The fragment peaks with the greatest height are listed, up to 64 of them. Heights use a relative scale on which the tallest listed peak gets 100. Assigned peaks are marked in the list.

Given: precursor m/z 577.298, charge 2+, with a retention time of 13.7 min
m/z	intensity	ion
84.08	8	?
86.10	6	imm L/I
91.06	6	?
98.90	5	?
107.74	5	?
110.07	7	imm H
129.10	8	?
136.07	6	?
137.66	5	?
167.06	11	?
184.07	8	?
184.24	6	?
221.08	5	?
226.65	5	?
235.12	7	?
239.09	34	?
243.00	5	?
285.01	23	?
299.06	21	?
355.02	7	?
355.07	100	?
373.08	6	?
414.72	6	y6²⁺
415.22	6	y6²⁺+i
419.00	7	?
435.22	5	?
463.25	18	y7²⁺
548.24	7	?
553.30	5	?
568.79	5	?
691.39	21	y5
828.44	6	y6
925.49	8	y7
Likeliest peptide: NNPHFQQLR [0.90]
Chemical formula: C50H76N18O14
Matched intensity: 20%
Cleavages seen: 3 of 8
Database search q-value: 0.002
Protein match: UV excision repair protein RAD23 (ASPBRDRAFT_209944, A0A1L9UAL6)
Protein positions: 254-262

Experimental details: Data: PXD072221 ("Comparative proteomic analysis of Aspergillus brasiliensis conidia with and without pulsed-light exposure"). Sample species: Aspergillus brasiliensis CBS 101740. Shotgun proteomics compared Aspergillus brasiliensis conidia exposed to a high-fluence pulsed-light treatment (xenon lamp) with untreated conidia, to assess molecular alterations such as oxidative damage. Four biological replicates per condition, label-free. Sample conditions: strain: CBS 101740; material: conidia; treatment: pulsed light; dose: 1.24 J/cm2. Proteins were digested with trypsin. Spectra were acquired on Q Exactive HF.